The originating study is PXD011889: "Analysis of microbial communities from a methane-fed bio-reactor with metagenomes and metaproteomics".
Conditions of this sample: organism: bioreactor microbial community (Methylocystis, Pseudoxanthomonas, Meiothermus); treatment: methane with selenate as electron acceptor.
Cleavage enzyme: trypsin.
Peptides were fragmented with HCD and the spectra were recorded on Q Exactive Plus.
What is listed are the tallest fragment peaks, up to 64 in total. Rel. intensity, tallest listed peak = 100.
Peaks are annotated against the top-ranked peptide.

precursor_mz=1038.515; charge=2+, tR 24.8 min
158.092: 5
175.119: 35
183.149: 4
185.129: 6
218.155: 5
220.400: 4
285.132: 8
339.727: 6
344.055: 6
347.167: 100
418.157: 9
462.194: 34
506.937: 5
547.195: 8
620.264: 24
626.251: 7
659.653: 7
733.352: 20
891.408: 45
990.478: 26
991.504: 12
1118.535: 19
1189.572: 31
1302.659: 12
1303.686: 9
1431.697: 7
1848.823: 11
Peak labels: 175.119 (y1 +R), 347.167 (y3 +GD), 462.194 (y4 +N[Deamidated]), 620.264 (y6 +SA), 733.352 (y7 +I), 891.408 (y9 +GT), 990.478 (y10 +V), 1118.535 (y11 +Q), 1189.572 (y12 +A), 1302.659 (y13 +I), 1431.697 (y14 +E), 1848.823 (y18), 158.092 (y1-NH3), 185.129 (internal IA), 418.157 (internal TSND)
Peptide candidates:
1. KVTSNDEIAQVGTISAN[Deamidated]GDR | 0.99
Modifications: deamidation on N17 | Molecular formula: C84H142N26O35 | Monoisotopic mass: 2075.0131 Da | Explained intensity: 83% | Backbone bonds with an ion: 12 of 19 | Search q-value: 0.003 | Protein: Chaperonin GroEL (groL, A0A3G8M9V8) | Location: 137-156 | Stretches of unproven order: K1-V2, T3-D6, G12-T13, S15-A16, G18-D19